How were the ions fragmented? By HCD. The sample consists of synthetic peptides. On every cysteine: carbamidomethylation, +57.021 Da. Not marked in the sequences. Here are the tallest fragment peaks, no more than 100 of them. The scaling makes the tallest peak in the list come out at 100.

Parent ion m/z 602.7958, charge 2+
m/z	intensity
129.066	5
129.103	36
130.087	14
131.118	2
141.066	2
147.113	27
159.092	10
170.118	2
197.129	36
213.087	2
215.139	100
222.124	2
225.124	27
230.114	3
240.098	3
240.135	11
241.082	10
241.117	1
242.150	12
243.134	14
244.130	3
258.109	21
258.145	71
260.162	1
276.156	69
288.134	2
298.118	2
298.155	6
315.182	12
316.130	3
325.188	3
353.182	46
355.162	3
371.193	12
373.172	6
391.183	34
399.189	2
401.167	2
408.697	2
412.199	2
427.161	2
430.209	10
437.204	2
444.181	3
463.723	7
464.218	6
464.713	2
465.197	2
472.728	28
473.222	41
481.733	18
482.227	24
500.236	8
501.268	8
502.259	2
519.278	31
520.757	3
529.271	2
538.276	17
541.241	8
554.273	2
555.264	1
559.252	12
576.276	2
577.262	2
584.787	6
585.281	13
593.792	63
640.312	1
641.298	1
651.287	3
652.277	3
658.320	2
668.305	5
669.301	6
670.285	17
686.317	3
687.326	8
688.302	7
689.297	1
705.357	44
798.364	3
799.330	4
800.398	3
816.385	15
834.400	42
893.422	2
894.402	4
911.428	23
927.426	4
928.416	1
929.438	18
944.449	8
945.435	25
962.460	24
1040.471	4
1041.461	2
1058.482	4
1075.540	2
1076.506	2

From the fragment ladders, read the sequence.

Precursor m/z 602.7958 at 2+ works out to 1203.577 Da neutral mass.

For the y series, read from the C-terminus and start from water plus a proton (19.018):
y1 147.113: +128.095 = K
y2 276.156: +129.043 = E
y3 391.183: +115.027 = D
y4 519.278: +128.095 = K
y5 705.357: +186.079 = W
y6 834.400: +129.043 = E
y7 962.460: +128.060 = Q
y8 1075.540: +113.080 = L/I
From the last y ion up to MH+: 129.04 = E

b series, read from the N-terminus, beginning at a proton (1.007):
b2 243.134: +242.127 = a gap consistent with E + L/I, or K + N
b3 371.193: +128.059 = Q
b4 500.236: +129.043 = E
b5 686.317: +186.081 = W
b7 929.438: +243.121 = a gap consistent with D + K, or R + S
b8 1058.482: +129.044 = E
Between the last b ion and the whole peptide (MH+ - H2O): 128.09 = K

Matched peptide: ELQEWKDEK. Calculated mass: 1203.577 Da. Telling L from I takes more than these masses.

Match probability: 99%
Identified fragments: 147.11 -> y1; 276.16 -> y2; 391.18 -> y3; 519.28 -> y4; 705.36 -> y5; 353.18 -> y5 2+; 834.40 -> y6; 962.46 -> y7; 481.73 -> y7 2+; 1075.54 -> y8; 538.28 -> y8 2+; 243.13 -> b2; 371.19 -> b3; 500.24 -> b4; 686.32 -> b5; 929.44 -> b7; 1058.48 -> b8; 129.10 -> y1-H2O; 130.09 -> y1-NH3; 258.15 -> y2-H2O; 373.17 -> y3-H2O; 501.27 -> y4-H2O; 816.39 -> y6-H2O; 408.70 -> y6-H2O 2+; 944.45 -> y7-H2O; 945.44 -> y7-NH3; 472.73 -> y7-H2O 2+; 473.22 -> y7-NH3 2+; 529.27 -> y8-H2O 2+; 225.12 -> b2-H2O; 482.23 -> b4-H2O; 668.31 -> b5-H2O; 911.43 -> b7-H2O; 1040.47 -> b8-H2O; 1041.46 -> b8-NH3; 215.14 -> a2; 658.32 -> a5; 593.79 -> p-H2O 2+; 230.11 -> int. QE-CO; 240.10 -> int. QE-H2O; 242.15 -> int. LQ; 244.13 -> int. KD; 258.11 -> int. QE; 288.13 -> int. EW-CO; 298.12 -> int. EW-H2O; 315.18 -> int. WK; 316.13 -> int. EW; 430.21 -> int. WKD; 559.25 -> int. EWKD; 159.09 -> immonium W